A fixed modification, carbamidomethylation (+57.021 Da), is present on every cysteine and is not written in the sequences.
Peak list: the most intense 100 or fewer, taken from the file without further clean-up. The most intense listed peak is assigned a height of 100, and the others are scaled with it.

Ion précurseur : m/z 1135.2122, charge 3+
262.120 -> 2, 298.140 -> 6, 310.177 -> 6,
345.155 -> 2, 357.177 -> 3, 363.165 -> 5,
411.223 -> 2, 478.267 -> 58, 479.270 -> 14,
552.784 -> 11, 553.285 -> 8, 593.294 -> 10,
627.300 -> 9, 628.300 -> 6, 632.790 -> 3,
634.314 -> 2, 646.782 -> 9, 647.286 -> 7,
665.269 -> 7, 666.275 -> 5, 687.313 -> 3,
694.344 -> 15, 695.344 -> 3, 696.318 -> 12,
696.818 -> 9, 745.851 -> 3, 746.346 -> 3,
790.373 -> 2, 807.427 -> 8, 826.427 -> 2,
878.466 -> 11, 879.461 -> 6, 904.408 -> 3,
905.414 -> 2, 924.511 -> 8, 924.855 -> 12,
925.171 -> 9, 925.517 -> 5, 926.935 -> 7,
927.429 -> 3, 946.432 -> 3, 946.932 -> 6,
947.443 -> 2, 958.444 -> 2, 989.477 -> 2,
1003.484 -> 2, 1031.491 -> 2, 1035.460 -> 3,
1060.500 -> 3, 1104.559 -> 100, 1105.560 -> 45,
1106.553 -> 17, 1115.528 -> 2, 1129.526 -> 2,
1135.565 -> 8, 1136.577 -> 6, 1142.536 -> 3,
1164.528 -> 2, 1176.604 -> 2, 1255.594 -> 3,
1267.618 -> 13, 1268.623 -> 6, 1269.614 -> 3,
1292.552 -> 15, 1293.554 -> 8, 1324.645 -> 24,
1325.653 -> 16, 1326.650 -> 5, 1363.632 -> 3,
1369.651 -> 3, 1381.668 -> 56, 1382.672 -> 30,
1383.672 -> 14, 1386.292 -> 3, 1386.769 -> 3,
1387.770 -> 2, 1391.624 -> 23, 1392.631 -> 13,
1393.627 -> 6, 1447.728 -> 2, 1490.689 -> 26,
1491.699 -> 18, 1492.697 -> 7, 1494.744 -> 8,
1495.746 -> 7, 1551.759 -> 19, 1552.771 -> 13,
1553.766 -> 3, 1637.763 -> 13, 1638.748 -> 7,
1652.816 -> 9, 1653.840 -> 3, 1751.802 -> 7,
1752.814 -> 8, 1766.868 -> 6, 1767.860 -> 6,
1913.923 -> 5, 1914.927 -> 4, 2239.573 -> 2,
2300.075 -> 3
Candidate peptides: {"GYSFGH(ox)PSSVAGEVVFNTGLGGYPEALTDPAYK": "favoured"}
Neutral mass: 3402.615 Da
Fragment assignments: 310.177 -> y(2), 478.267 -> y(4), 593.294 -> y(5), 694.344 -> y(6), 807.427 -> y(7), 878.466 -> y(8), 1104.559 -> y(10), 552.784 -> y(10)^2+, 1267.618 -> y(11), 634.314 -> y(11)^2+, 1324.645 -> y(12), 1381.668 -> y(13), 1494.744 -> y(14), 1551.759 -> y(15), 1652.816 -> y(16), 1766.868 -> y(17), 1913.923 -> y(18), 665.269 -> b(6), 1035.460 -> b(10), 1292.552 -> b(13), 646.782 -> b(13)^2+, 1391.624 -> b(14), 696.318 -> b(14)^2+, 1490.689 -> b(15), 745.851 -> b(15)^2+, 1637.763 -> b(16), 1751.802 -> b(17), 926.935 -> b(18)^2+, 2300.075 -> b(23), 687.313 -> b(14)-H2O^2+, 946.432 -> b(19)-H2O^2+, 946.932 -> b(19)-NH3^2+, 1003.484 -> b(20)-NH3^2+, 1031.491 -> b(21)-H2O^2+, 1060.500 -> b(22)-NH3^2+, 1363.632 -> a(14), 1129.526 -> precursor-NH3^3+, 262.120 -> internal FN, 298.140 -> internal PEA, 345.155 -> internal FNT-H2O, 357.177 -> internal VAGE, 363.165 -> internal FNT, 411.223 -> internal PEAL, 627.300 -> internal PEALTD, 479.270 -> y(4) isotope, 553.285 -> y(10)^2+ isotope, 628.300 -> internal PEALTD isotope, 647.286 -> b(13)^2+ isotope, 666.275 -> b(6) isotope, 695.344 -> y(6) isotope, 696.818 -> b(14)^2+ isotope, 746.346 -> b(15)^2+ isotope, 927.429 -> b(18)^2+ isotope, 1105.560 -> y(10) isotope, 1268.623 -> y(11) isotope, 1293.554 -> b(13) isotope, 1325.653 -> y(12) isotope, 1326.650 -> y(12) 2nd isotope, 1382.672 -> y(13) isotope, 1383.672 -> y(13) 2nd isotope, 1392.631 -> b(14) isotope, 1393.627 -> b(14) 2nd isotope, 1491.699 -> b(15) isotope, 1492.697 -> b(15) 2nd isotope, 1495.746 -> y(14) isotope, 1552.771 -> y(15) isotope, 1553.766 -> y(15) 2nd isotope, 1752.814 -> b(17) isotope, 1767.860 -> y(17) isotope, 1914.927 -> y(18) isotope

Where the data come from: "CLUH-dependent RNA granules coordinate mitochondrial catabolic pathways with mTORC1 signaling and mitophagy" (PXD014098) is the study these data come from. Sampled organism(s): Mus musculus. The sample: material: primary hepatocytes; genotype: liver-specific Cluh knockout. The peptides come from proteins digested with trypsin. Acquisition: HCD on Q Exactive.